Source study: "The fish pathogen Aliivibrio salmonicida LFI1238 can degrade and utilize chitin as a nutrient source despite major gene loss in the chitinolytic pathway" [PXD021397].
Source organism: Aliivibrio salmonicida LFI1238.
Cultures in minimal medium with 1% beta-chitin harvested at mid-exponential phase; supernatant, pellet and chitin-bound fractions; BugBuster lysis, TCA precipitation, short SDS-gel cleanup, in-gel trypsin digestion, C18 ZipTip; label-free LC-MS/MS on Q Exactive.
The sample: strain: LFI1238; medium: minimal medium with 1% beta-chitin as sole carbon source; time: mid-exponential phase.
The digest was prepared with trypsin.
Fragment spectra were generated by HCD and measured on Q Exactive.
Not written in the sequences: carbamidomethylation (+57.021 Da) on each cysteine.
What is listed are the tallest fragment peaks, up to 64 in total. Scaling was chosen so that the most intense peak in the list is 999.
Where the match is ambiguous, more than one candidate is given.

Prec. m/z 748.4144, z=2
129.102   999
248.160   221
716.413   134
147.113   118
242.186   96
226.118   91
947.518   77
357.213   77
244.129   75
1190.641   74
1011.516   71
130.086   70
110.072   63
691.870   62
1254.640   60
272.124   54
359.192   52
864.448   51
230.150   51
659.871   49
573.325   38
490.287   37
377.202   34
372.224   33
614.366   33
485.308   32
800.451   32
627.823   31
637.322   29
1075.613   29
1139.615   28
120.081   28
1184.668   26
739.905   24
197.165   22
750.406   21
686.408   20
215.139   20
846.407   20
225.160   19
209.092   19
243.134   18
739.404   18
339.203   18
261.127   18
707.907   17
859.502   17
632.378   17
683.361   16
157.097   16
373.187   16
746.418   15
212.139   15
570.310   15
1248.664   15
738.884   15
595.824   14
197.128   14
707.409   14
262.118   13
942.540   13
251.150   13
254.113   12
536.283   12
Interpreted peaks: 147.11 y1 +K; 248.16 y2 +T; 377.20 y3 +E; 490.29 y4 +L; 637.32 y5 +M[Oxidation]; 750.41 y6 +L; 864.45 y7 +N; 1011.52 y8 +F; 1139.62 y9 +K; 570.31 y9++; 1254.64 y10 +D; 627.82 y10++; 691.87 y11++ +K; 242.19 b2 +IK; 357.21 b3 +D; 485.31 b4 +K; 632.38 b5 +F; 746.42 b6 +N; 859.50 b7 +L; 1248.66 b10 +M[Oxidation]LE; 129.10 y1-H2O; 130.09 y1-NH3; 230.15 y2-H2O; 359.19 y3-H2O; 573.33 y5-CH4SO; 686.41 y6-CH4SO; 800.45 y7-CH4SO; 947.52 y8-CH4SO; 1075.61 y9-CH4SO; 1190.64 y10-CH4SO; 595.82 y10-CH4SO++; 659.87 y11-CH4SO++; 683.36 y11-NH3++; 225.16 b2-NH3; 339.20 b3-H2O; 614.37 b5-H2O; 942.54 b8-CH4SO; 1184.67 b10-CH4SO; 716.41 precursor-CH4SO++; 739.40 precursor-H2O++; 739.91 precursor-NH3++; 372.22 int. KDK; 120.08 immonium F
Candidate peptides:
1. IKDKFNLM[Oxidation]LETK (confidence 99%)
Formula: C67H114N16O20S
Theoretical neutral mass: 1494.8116 Da
Precursor error: +1.8 ppm
Matched intensity: 84%
Bond coverage: 11 of 11
From protein: Dihydrolipoyl dehydrogenase (lpdA, B6ELF5)
Species: Aliivibrio salmonicida
Order not fixed by the main ion series: none